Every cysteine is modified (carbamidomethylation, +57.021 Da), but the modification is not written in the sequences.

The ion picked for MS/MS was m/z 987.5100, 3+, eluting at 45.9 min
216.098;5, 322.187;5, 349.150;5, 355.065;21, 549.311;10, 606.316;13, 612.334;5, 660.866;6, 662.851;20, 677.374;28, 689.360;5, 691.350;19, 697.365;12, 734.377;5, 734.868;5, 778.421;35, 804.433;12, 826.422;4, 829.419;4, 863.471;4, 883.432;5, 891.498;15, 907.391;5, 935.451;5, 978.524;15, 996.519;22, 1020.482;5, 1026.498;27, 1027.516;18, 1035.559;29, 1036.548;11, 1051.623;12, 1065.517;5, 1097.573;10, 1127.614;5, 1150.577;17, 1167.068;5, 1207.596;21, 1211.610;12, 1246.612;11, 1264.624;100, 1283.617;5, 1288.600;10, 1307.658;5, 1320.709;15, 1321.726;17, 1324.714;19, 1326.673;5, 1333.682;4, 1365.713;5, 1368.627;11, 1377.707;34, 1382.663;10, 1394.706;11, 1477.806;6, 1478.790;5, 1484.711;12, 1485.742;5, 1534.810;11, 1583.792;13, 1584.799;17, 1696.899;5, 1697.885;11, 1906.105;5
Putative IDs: {"AYNLVQHGITNLCVIGGDGSLTGANIFR": 0.99}
Modifications: only the fixed ones
Formula: C129H206N38O40S
Calculated monoisotopic mass: 2959.4974 Da
Precursor error: +3.6 ppm
Protein's organism: Homo sapiens
Measured neutral mass: 2959.508 Da
Residues the ladder does not order: A1-N3, L4-Q6, G23-A24, N25-I26, F27-R28
Ions assigned: 216.098 (TN internal) | 322.187 (y2) | 349.150 (b3) | 549.311 (y4) | 606.316 (b11 2+) | 662.851 (b12 2+) | 677.374 (y6) | 689.360 (b6) | 778.421 (y7) | 826.422 (b7) | 883.432 (b8) | 891.498 (y8) | 978.524 (y9) | 996.519 (b9) | 1026.498 (b20-H2O 2+) | 1035.559 (y10) | 1097.573 (b10) | 1150.577 (y11) | 1207.596 (y12) | 1211.610 (b11) | 1246.612 (y13-H2O) | 1264.624 (y13) | 1307.658 (b12-NH3) | 1324.714 (b12) | 1377.707 (y14) | 1484.711 (b13) | 1583.792 (b14) | 1584.799 (b14 isotope) | 1696.899 (b15)

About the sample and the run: Source species: Homo sapiens. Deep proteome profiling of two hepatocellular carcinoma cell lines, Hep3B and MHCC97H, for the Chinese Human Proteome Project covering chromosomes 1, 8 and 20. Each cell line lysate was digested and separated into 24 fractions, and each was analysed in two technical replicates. Conditions of this sample: run type: fraction series; strain: Hep3B; material: cells; health: hepatocellular carcinoma; method: Q Exactive, data-dependent LC-MS/MS; fraction: fraction 19. Fragmentation by HCD.